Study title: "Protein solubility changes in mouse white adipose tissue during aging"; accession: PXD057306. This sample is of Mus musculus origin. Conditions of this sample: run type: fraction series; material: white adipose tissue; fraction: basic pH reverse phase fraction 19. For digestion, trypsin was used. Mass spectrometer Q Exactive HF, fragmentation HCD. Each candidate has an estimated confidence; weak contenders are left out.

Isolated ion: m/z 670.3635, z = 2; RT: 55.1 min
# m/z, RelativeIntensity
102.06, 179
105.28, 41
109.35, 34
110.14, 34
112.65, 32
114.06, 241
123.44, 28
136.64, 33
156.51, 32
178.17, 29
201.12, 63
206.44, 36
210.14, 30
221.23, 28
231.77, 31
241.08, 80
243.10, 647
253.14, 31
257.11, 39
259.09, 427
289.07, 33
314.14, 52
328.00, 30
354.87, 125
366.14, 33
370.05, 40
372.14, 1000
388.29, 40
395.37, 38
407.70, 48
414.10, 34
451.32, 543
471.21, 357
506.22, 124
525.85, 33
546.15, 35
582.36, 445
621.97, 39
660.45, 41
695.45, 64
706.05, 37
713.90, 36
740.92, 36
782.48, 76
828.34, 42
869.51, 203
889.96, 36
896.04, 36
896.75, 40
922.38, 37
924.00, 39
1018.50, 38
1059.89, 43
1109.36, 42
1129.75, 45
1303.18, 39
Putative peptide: [+42.0106]-AEEVSSLMK[+304.2071]
Posterior probability: 99%
Also possible: none close
Elemental formula: C51[13C]7H99N11[15N]2O20S
Monoisotopic mass: 1338.7026 Da
Precursor mass error: +7.4 ppm
Matched intensity: 71%
Bonds covered: 8 of 8
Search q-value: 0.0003
Explained peaks: 102.06 imm(E), 114.06 b(1), 201.12 internal SL, 241.08 internal EE-H2O, 243.10 b(2), 259.09 internal EE, 372.14 b(3), 451.32 y(1), 471.21 b(4), 582.36 y(2), 695.45 y(3), 782.48 y(4), 869.51 y(5)